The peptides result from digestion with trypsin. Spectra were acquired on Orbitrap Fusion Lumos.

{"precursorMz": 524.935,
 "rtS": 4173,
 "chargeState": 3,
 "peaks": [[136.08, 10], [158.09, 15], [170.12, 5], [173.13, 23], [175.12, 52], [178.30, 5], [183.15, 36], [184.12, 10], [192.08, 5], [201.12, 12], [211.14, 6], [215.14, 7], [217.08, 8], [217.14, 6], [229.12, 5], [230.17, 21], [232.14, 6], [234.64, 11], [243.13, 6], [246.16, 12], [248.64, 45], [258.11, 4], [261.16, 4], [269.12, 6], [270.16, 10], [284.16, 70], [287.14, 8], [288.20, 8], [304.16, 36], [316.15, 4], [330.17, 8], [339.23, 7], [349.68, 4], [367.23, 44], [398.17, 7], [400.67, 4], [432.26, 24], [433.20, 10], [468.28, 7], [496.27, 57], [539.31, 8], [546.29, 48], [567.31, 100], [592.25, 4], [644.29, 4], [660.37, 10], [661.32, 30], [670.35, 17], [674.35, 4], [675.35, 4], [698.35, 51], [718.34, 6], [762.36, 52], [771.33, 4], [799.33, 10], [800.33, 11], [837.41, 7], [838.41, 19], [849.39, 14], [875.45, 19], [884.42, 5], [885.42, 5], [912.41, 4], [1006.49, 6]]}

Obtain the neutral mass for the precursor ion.
From (m/z − 1.00728) × 3 we get 1571.783 Da.

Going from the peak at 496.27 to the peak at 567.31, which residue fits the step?
The gap comes to 71.04. The residue that fits is alanine (A), residue mass 71.04.

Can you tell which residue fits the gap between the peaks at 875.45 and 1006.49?
Taking the difference yields 131.04, in agreement with methionine (M), residue mass 131.04.

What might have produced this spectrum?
{"[TMT6plex]-HEAMITDLEER": "confident"}

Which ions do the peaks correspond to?
y1-NH3 (158.09), y1 (175.12), b1²⁺ (184.12), internal DL-CO (201.12), internal IT (215.14), internal TD (217.08), internal DL (229.12), intact tag (230.17), internal LE (243.13), b2²⁺ (248.64), b3²⁺ (284.16), y2-NH3 (287.14), y2 (304.16), internal ITD (330.17), a1 (339.23), b4²⁺ (349.68), b1 (367.23), y3 (433.20), a2 (468.28), b2 (496.27), a3 (539.31), y4 (546.29), b3 (567.31), y5-NH3 (644.29), y5 (661.32), a4 (670.35), b4 (698.35), y6 (762.36), y7 (875.45), y8 (1006.49)

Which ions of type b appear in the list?
b1, b2, b3 and b4.

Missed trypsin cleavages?
Zero.

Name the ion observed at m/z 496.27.
The signal at m/z 496.27 is annotated b2: the first 2 residues (HE), charge 1+.